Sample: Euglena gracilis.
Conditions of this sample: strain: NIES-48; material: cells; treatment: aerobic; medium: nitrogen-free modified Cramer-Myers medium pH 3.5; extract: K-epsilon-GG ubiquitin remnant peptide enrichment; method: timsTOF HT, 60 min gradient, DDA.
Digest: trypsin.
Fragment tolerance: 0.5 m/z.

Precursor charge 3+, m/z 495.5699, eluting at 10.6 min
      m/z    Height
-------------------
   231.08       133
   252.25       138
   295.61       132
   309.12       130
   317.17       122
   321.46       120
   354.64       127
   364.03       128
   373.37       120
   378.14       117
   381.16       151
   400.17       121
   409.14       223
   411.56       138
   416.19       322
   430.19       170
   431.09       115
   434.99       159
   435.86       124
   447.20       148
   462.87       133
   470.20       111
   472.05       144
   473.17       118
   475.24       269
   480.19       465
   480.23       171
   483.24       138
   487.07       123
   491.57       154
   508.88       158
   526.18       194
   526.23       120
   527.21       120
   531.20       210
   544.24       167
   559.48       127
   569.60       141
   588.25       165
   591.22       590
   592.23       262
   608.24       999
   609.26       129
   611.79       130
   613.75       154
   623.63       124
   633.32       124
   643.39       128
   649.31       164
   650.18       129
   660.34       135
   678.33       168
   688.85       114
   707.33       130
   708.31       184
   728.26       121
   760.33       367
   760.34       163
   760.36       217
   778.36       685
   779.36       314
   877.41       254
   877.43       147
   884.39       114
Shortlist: {"K[GG]FTDATVQADM[Oxidation]K": "90%"}
Precursor error: -6.6 ppm
Intensity explained: 38%
Backbone bonds with an ion: 4 of 11
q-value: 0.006
From protein: Heat shock protein 70 (Q6WGI4)
Location: 58-69
Precursor neutral mass: 1483.688 Da
Order not shown by the fragments: K1-T6, D10-K12
Peaks accounted for:
y3: 409.14
y4: 480.19
b4-H2O: 588.25
y5-NH3: 591.22
y5-NH3 13C: 592.23
y5: 608.24
y5 13C: 609.26
y6: 707.33
b6-H2O: 760.33
b6: 778.36
b6 13C: 779.36
b7: 877.41